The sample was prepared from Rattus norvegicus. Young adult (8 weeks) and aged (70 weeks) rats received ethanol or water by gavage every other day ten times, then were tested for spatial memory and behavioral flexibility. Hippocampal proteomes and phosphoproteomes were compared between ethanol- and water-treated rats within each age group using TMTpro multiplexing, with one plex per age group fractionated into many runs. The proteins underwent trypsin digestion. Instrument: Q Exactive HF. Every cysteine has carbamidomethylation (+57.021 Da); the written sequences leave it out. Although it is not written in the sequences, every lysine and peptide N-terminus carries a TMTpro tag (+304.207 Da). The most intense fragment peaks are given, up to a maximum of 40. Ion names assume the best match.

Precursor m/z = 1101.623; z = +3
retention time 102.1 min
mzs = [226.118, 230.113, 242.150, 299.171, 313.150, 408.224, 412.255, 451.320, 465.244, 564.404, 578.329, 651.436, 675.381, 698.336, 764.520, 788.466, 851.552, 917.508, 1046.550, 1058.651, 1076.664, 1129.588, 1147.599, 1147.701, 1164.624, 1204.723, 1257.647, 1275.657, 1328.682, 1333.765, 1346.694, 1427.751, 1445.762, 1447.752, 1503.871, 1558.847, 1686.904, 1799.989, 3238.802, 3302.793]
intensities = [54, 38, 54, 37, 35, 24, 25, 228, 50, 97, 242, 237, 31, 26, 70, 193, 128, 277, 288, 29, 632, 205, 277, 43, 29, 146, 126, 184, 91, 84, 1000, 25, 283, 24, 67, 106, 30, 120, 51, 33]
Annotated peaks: internal PQ at 226.118, internal TQ at 230.113, internal LQ at 242.150, internal QAV at 299.171, internal PQS at 313.150, internal QAVL at 412.255, y1 at 451.320, b1 at 465.244, y2 at 564.404, b2 at 578.329, y3 at 651.436, b3 at 675.381, internal PLEETQ at 698.336, y4 at 764.520, b4 at 788.466, y5 at 851.552, b5 at 917.508, b6 at 1046.550, y7-H2O at 1058.651, y7 at 1076.664, b7-H2O at 1129.588, b7 at 1147.599, y8 at 1147.701, y9 at 1204.723, b8-H2O at 1257.647, b8 at 1275.657, b9-H2O at 1328.682, y10 at 1333.765, b9 at 1346.694, b10-H2O at 1427.751, b10 at 1445.762, y12 at 1503.871, b11 at 1558.847, b12 at 1686.904, b13 at 1799.989
Top hit: CLPLEETQAVLQLGIEGAPQSLSIK (confidence 0.99)
Mods: only the fixed ones
Chemical formula: C134[13C]14H250N32[15N]4O45S
Monoisotopic mass: 3301.8453 Da
Protein: Protein-tyrosine kinase 2-beta (Ptk2b, P70600)
Position in protein: 310-334
Organism: Rattus norvegicus